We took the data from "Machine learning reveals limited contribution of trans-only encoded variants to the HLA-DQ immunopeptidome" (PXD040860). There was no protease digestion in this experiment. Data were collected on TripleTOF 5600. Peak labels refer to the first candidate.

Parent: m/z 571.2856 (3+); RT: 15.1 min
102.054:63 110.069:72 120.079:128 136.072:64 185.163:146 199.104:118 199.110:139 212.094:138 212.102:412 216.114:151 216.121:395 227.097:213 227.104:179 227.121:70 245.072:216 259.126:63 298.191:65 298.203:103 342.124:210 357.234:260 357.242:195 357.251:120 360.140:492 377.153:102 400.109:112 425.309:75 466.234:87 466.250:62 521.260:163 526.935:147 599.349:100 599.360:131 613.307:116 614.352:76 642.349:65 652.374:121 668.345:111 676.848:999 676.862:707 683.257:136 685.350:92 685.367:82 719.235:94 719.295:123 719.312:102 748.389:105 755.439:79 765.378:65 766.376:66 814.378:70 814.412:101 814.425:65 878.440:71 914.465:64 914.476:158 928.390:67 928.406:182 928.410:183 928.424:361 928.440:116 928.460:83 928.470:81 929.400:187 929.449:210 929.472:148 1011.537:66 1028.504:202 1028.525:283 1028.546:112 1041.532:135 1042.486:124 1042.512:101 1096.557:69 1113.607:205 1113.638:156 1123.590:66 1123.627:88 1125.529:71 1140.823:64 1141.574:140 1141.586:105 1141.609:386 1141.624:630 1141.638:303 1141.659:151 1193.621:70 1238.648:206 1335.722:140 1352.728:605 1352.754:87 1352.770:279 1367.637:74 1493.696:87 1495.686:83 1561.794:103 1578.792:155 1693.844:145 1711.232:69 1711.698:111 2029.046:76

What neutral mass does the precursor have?
The neutral mass is 1710.835 Da, from (m/z − 1.00728) × 3.

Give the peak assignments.
360.140 -> y(3), 652.374 -> b(6), 914.476 -> b(8), 1028.525 -> b(9), 1141.609 -> b(10), 1238.648 -> b(11), 1352.728 -> b(12), 676.848 -> b(12)++, 1578.792 -> b(14), 245.072 -> y(2)-H2O, 342.124 -> y(3)-H2O, 1123.590 -> b(10)-H2O, 668.345 -> b(12)-NH3++, 1561.794 -> b(14)-NH3, 1113.607 -> a(10), 102.054 -> imm(E), 110.069 -> imm(H), 120.079 -> imm(F)

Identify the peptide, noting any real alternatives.
  VKHSTVFDNLPNPED	very strong, 99%

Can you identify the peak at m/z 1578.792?
Ion: b(14). m/z: 1578.792. Corresponds to the first 14 residues (VKHSTVFDNLPNPE), charge 1+.